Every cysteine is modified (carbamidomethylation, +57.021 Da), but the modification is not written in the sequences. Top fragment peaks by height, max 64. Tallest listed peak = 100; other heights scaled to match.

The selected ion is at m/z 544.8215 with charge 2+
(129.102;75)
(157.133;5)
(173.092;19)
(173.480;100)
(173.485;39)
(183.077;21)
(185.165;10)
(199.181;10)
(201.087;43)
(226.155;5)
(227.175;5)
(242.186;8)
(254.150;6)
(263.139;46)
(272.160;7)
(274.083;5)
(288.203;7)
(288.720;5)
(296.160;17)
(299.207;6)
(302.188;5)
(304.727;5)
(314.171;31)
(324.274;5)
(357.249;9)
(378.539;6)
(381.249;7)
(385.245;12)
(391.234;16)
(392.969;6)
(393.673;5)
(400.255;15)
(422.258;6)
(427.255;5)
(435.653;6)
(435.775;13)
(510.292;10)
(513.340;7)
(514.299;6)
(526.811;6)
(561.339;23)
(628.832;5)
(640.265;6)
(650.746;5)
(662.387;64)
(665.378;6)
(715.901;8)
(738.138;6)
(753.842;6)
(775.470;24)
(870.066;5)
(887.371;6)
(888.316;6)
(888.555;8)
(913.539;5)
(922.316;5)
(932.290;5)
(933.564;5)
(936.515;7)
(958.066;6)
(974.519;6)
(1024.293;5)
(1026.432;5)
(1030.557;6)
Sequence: EALLTGLKPF
Confidence: 0.99
Modified residues: none | Elemental formula: C52H85N11O14 | Theoretical neutral mass: 1087.6277 Da | Intensity explained: 45% | Bonds covered: 6 of 9 | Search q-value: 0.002 | From protein: Flagellar associated protein (CHLRE_11g467531v5, A0A2K3D764) | Residues: 57-66 | Precursor neutral mass: 1087.628 Da
Identified fragments:
(129.102;75) ?
(157.133;5) ?
(173.092;19) a(2)
(173.480;100) ?
(173.485;39) ?
(183.077;21) b(2)-H2O
(185.165;10) ?
(199.181;10) ?
(201.087;43) b(2)
(226.155;5) ?
(227.175;5) ?
(242.186;8) ?
(254.150;6) int(LTG-H2O)
(263.139;46) y(2)
(272.160;7) int(LTG)
(274.083;5) ?
(288.203;7) ?
(288.720;5) ?
(296.160;17) b(3)-H2O
(299.207;6) int(GLK)
(302.188;5) ?
(304.727;5) ?
(314.171;31) b(3)
(324.274;5) ?
(357.249;9) ?
(378.539;6) ?
(381.249;7) ?
(385.245;12) int(LLTG)
(391.234;16) y(3)
(392.969;6) ?
(393.673;5) ?
(400.255;15) int(TGLK)
(422.258;6) ?
(427.255;5) b(4)
(435.653;6) ?
(435.775;13) y(8)-H2O^2+
(510.292;10) b(5)-H2O
(513.340;7) ?
(514.299;6) ?
(526.811;6) ?
(561.339;23) y(5)
(628.832;5) ?
(640.265;6) ?
(650.746;5) ?
(662.387;64) y(6)
(665.378;6) ?
(715.901;8) ?
(738.138;6) ?
(753.842;6) ?
(775.470;24) y(7)
(870.066;5) ?
(887.371;6) ?
(888.316;6) ?
(888.555;8) y(8)
(913.539;5) ?
(922.316;5) ?
(932.290;5) ?
(933.564;5) ?
(936.515;7) ?
(958.066;6) ?
(974.519;6) ?
(1024.293;5) ?
(1026.432;5) ?
(1030.557;6) ?

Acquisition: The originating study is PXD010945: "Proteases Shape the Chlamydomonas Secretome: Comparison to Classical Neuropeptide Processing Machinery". Taxonomy: Chlamydomonas reinhardtii. Digested with trypsin. Peptides were fragmented with HCD and the spectra were recorded on Orbitrap Fusion.